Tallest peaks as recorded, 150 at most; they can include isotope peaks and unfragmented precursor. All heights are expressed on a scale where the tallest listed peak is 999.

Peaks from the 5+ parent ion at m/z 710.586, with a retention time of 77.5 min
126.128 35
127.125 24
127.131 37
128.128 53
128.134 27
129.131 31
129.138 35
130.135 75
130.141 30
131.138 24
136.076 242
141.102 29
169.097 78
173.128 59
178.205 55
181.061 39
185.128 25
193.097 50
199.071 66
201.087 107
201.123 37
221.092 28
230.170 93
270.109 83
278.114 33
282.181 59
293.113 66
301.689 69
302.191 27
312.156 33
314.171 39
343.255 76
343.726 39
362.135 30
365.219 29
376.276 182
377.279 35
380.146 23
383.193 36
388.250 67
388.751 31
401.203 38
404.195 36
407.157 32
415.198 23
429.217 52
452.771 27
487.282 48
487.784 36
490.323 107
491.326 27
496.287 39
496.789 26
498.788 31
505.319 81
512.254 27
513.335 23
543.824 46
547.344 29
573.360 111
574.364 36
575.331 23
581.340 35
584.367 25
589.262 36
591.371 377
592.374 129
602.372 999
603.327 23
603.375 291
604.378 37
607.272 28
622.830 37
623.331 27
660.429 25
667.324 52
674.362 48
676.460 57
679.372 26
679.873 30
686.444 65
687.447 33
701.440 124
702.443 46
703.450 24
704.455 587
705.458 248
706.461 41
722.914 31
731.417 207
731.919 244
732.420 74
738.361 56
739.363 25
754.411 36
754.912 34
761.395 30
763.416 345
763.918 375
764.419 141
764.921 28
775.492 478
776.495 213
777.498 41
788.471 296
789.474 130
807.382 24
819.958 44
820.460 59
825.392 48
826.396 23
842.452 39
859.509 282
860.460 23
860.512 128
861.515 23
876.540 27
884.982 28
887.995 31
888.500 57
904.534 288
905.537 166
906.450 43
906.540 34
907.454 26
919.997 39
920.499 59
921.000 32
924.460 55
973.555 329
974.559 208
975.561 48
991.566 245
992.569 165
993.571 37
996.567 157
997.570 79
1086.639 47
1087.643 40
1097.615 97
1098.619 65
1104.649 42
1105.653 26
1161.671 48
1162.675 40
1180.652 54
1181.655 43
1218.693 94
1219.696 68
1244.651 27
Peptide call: (+229.16)-LFTLAESLGGYESLAELPAIM(+15.99)THASVPEK(+229.16)
ID confidence: firm, 99%
Next best: none found
Chemical formula: C155[13C]8H260N34[15N]2O49S
Theoretical neutral mass: 3547.8890 Da
Matched intensity: 88%
Backbone bonds with an ion: 23 of 28
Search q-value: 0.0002
Species: Mus musculus
Observed mass: 3547.894 Da
Order not fixed by the main ion series: Y11-L14, A15-E16, P18-A19
Ions assigned: y1 at 376.276; y2 at 505.319; y3 at 602.372; y3^2 at 301.689; y4 at 701.440; y5 at 788.471; y6 at 859.509; y7 at 996.567; y7^2 at 498.788; y8 at 1097.615; y9 at 1244.651; y9^2 at 622.830; y10^2 at 679.372; y12^2 at 763.416; y13^2 at 819.958; y15^2 at 919.997; b1 at 343.255; b2 at 490.323; b3 at 591.371; b4 at 704.455; b5 at 775.492; b6 at 904.534; b7 at 991.566; b8 at 1104.649; b9 at 1161.671; b10 at 1218.693; y3-18 at 584.367; y9-64 at 1180.652; y12-64^2 at 731.417; y12-18^2 at 754.411; y15-64^2 at 887.995; b3-18 at 573.360; b4-18 at 686.444; b7-18 at 973.555; b8-18 at 1086.639; a4 at 676.460; a6 at 876.540; internal PA-28 at 141.102; internal PA at 169.097; internal SL-28 at 173.128; internal LA at 185.128; internal GY-28 at 193.097; internal AE at 201.087; internal SL at 201.123; internal GY at 221.092; internal GGY at 278.114; internal LPA at 282.181; internal YE at 293.113; internal LAE at 314.171; internal YES-18 at 362.135; internal YES at 380.146; internal LAES at 401.203; internal GGYE at 407.157; internal PAIM(+15.99) at 429.217; internal PAIM(+15.99)TH at 667.324; immonium Y at 136.076; intact tag at 230.170; reporter at 126.128; reporter at 127.125; reporter at 127.131; reporter at 128.128; reporter at 128.134; reporter at 129.131; reporter at 129.138; reporter at 130.135; reporter at 130.141; reporter at 131.138; y3^2 iso1 at 302.191; y1 iso1 at 377.279; b2 iso1 at 491.326; b3-18 iso1 at 574.364; b3 iso1 at 592.374; y3 iso1 at 603.375; y3 iso2 at 604.378; y9^2 iso1 at 623.331; y10^2 iso1 at 679.873; b4-18 iso1 at 687.447; y4 iso1 at 702.443; y4 iso2 at 703.450; b4 iso1 at 705.458; b4 iso2 at 706.461; y12-64^2 iso1 at 731.919; y12-64^2 iso2 at 732.420; y12-18^2 iso1 at 754.912; y12^2 iso1 at 763.918; y12^2 iso2 at 764.419; y12^2 iso3 at 764.921; b5 iso1 at 776.495; b5 iso2 at 777.498; y5 iso1 at 789.474; y13^2 iso1 at 820.460; y6 iso1 at 860.512; y6 iso2 at 861.515; y15-64^2 iso1 at 888.500; b6 iso1 at 905.537; b6 iso2 at 906.540; y15^2 iso1 at 920.499; y15^2 iso2 at 921.000; b7-18 iso1 at 974.559; b7-18 iso2 at 975.561; b7 iso1 at 992.569; b7 iso2 at 993.571; y7 iso1 at 997.570; b8-18 iso1 at 1087.643; y8 iso1 at 1098.619; b8 iso1 at 1105.653; b9 iso1 at 1162.675; y9-64 iso1 at 1181.655; b10 iso1 at 1219.696

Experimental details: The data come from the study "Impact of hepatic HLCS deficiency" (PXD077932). The sample under study is from Mus musculus. Sample conditions: run type: fraction series; material: liver; genotype: Hlcs floxed; time: 24 h fasted; tmt mix: eGFP-injected control and iCre-injected Hlcs liver knockout; fraction: 11. Proteolysis: trypsin. Acquisition: HCD on Orbitrap Fusion Lumos.